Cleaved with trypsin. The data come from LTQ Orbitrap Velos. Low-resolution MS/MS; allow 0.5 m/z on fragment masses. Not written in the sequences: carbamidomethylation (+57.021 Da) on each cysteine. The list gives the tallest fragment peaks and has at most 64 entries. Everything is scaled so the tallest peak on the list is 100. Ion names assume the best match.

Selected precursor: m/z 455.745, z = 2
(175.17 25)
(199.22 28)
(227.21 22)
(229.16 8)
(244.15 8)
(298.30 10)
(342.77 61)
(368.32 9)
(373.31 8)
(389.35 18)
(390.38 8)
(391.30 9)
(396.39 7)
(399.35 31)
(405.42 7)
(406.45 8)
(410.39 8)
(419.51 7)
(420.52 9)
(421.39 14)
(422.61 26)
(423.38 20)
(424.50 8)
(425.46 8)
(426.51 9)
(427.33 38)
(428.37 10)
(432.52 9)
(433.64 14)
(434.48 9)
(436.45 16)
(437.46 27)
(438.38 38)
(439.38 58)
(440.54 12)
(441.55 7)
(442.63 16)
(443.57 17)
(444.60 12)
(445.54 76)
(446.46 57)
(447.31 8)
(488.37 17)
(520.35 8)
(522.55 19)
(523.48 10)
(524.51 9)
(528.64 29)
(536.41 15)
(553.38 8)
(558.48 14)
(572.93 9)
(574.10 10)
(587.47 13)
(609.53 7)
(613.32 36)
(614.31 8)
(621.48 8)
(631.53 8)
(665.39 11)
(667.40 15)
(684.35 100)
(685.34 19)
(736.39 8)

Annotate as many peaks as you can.
* 175.17 = y1
* 427.33 = y3
* 613.32 = y4
* 684.35 = y5
* 342.77 = y5²⁺
* 399.35 = y6²⁺
* 227.21 = b2
* 298.30 = b3
* 621.48 = b5
* 736.39 = b6
* 199.22 = a2
* 428.37 = y3 isotope
* 614.31 = y4 isotope
* 685.34 = y5 isotope

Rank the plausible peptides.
{"LLAWHDR": "confident"}

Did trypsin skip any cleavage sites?
Missed sites: 0.

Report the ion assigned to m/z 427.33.
For m/z 427.33, the assignment is y3: the last 3 residues (HDR), charge 1+.